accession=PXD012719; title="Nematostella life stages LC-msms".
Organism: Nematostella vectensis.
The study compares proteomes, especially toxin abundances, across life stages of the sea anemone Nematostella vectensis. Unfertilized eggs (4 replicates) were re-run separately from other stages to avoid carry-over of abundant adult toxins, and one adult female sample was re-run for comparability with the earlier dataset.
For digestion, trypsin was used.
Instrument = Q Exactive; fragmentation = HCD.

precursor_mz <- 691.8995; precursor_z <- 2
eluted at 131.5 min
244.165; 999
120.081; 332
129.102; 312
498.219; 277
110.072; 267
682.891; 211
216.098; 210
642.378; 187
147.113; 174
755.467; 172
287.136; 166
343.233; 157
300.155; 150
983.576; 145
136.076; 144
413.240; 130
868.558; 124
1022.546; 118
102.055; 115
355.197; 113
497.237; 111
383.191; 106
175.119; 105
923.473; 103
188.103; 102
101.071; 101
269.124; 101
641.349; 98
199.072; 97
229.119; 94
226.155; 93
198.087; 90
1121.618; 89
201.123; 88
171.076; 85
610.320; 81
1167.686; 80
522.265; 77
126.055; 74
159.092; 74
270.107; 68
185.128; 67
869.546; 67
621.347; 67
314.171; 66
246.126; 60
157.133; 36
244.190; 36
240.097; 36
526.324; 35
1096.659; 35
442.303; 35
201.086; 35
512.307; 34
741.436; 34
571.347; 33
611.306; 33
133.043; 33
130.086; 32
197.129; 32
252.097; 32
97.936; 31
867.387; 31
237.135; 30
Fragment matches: 147.11 -> y1 +K; 244.17 -> y2 +P; 343.23 -> y3 +V; 442.30 -> y4 +V; 571.35 -> y5 +E; 642.38 -> y6 +A; 755.47 -> y7 +L; 868.56 -> y8 +I; 983.58 -> y9 +D; 1096.66 -> y10 +L; 1167.69 -> y11 +A; 216.10 -> b2 +QS; 287.14 -> b3 +A; 129.10 -> y1-H2O; 130.09 -> y1-NH3; 226.16 -> y2-H2O; 198.09 -> b2-H2O; 199.07 -> b2-NH3; 269.12 -> b3-H2O; 270.11 -> b3-NH3; 383.19 -> b4-NH3; 497.24 -> b5-H2O; 498.22 -> b5-NH3; 610.32 -> b6-H2O; 611.31 -> b6-NH3; 923.47 -> b9-H2O; 1022.55 -> b10-H2O; 1121.62 -> b11-H2O; 101.07 -> a1; 188.10 -> a2; 682.89 -> prec-H2O++; 157.13 -> int AL-CO; 185.13 -> int AL; 197.13 -> int VP; 201.09 -> int AE; 201.12 -> int LD-CO; 229.12 -> int LD; 300.16 -> int ALD; 314.17 -> int LAE; 413.24 -> int ALDI; 102.06 -> E immonium
Peptide matches:
1. QSALDILAEVVPK [99%]
Chemical formula: C62H107N15O20
Calculated mass: 1381.7817 Da
Precursor mass error: +2.0 ppm
Matched intensity: 74%
Cleavages seen: 11 of 12
Taxon: Nematostella vectensis
Precursor neutral mass: 1381.784 Da
Stretches of unproven order: Q1-S2